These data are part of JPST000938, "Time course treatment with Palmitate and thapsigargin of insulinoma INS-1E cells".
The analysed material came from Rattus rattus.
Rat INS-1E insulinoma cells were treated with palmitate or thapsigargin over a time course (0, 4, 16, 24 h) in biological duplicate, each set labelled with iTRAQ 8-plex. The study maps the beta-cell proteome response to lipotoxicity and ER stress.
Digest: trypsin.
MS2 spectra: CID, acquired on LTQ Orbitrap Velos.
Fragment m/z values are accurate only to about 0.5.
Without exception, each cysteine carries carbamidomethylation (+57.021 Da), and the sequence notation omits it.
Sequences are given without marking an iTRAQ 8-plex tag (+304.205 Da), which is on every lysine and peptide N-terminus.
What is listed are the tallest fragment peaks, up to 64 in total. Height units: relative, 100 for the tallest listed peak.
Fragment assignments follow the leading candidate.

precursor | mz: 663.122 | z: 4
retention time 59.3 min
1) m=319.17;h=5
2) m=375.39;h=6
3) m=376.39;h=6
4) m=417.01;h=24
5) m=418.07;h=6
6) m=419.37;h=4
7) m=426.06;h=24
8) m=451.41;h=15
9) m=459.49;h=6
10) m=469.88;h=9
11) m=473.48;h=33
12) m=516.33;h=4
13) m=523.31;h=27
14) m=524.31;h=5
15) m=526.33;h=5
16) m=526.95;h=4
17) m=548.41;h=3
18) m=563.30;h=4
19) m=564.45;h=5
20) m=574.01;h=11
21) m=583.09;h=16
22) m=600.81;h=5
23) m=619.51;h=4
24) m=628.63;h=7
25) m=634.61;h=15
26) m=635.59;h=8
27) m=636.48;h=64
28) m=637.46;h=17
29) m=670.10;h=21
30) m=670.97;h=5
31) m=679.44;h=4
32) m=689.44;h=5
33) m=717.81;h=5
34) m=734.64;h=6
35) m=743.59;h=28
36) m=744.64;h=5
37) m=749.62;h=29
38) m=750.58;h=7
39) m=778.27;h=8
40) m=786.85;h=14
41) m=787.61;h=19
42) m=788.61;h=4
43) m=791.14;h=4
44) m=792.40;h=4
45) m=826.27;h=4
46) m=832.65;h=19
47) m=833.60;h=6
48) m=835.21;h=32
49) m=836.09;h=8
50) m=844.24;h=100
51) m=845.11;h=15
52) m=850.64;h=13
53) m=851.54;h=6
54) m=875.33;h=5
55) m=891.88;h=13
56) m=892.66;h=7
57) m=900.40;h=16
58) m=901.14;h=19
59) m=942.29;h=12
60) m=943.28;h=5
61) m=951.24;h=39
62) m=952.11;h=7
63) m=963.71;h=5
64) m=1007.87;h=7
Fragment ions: y3 +EDR (419.37) | y5²⁺ +SK (469.88) | y9²⁺ (670.10) | y10²⁺ +F (743.59) | y11²⁺ +S (786.85) | y12²⁺ +N (844.24) | y14²⁺ +TI (951.24) | y14³⁺ (634.61) | b2 +AF (523.31) | b3 +I (636.48) | b4 +I (749.62) | b5 +T (850.64) | b6 +I (963.71) | b8²⁺ +NS (583.09) | y12-H2O²⁺ (835.21) | y14-H2O²⁺ (942.29) | b5-H2O (832.65) | b14²⁺ or y13²⁺ (900.40) | b2 13C (524.31) | b3 13C (637.46) | b4 13C (750.58)
Sequence: AFIITINSFGTELSKEDR (99%)
Molecular formula: C105[13C]14H193N29[15N]2O36; Calculated monoisotopic mass: 2648.4635 Da; Matched intensity: 58%; Bond coverage: 10 of 17; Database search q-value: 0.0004; Protein: ATPase H+ transporting V0 subunit D1 (Atp6v0d1, F7FFW7)